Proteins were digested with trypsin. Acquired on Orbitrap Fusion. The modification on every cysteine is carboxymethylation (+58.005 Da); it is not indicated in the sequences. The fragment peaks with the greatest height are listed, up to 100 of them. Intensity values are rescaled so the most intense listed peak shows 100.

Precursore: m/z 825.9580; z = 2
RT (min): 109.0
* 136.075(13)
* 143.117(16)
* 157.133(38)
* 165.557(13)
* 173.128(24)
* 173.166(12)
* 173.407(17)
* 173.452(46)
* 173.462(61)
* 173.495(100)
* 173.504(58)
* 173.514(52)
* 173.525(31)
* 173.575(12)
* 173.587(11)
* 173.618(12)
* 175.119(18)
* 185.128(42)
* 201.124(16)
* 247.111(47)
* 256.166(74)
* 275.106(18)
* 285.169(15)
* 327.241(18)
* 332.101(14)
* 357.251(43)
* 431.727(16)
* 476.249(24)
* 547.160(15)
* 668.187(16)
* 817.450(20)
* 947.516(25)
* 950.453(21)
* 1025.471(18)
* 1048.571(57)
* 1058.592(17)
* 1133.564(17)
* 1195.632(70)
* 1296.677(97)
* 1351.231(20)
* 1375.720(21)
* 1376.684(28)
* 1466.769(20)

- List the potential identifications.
  1) ALAVTFTNFVTEPLK [99%]

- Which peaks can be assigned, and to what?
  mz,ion
157.133,a2
185.128,b2
256.166,b3
357.251,y3
817.450,prec-17^2
947.516,y8
1048.571,y9
1195.632,y10
1296.677,y11
1466.769,y13

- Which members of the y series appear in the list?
  y3, y8, y9, y10, y11 and y13.

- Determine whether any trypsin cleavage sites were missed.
  No missed sites.

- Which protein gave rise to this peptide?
  Chloride channel CLIC-like protein 1 (CLCC1, F1S5Y7), residues 298 to 312; it is shared, with other genes numbering 3.